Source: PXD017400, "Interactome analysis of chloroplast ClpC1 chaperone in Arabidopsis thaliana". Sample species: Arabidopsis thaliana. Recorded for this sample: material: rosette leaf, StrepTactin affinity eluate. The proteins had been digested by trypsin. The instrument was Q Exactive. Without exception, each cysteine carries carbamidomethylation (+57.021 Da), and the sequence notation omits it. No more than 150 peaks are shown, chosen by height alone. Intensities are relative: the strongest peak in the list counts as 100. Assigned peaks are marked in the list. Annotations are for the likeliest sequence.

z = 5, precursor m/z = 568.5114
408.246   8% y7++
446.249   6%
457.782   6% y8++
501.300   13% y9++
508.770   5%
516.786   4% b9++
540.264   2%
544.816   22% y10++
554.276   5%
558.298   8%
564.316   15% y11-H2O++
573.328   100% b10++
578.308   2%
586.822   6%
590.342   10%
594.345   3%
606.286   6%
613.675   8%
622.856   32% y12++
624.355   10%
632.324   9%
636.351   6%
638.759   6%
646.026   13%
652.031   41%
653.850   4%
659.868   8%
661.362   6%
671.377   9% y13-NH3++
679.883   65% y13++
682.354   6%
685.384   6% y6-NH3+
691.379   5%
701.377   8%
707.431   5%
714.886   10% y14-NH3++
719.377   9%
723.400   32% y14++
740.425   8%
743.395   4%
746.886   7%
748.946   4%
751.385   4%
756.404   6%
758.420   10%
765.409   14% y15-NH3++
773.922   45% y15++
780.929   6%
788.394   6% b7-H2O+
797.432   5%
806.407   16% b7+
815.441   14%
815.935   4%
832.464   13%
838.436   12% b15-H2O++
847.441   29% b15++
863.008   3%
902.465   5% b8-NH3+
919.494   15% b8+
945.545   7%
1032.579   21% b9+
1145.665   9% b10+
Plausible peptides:
  TVDFKNTLLIM(ox)TSNVGSSVIEKGGRR 99%
Mods: oxidation on M11 | Elemental formula: C121H208N36O40S | Calculated mass: 2837.5069 Da | Precursor error: +4.8 ppm | Backbone bonds with an ion: 13 of 25 | Residues whose order the peaks leave open: T1-T7, I20-R26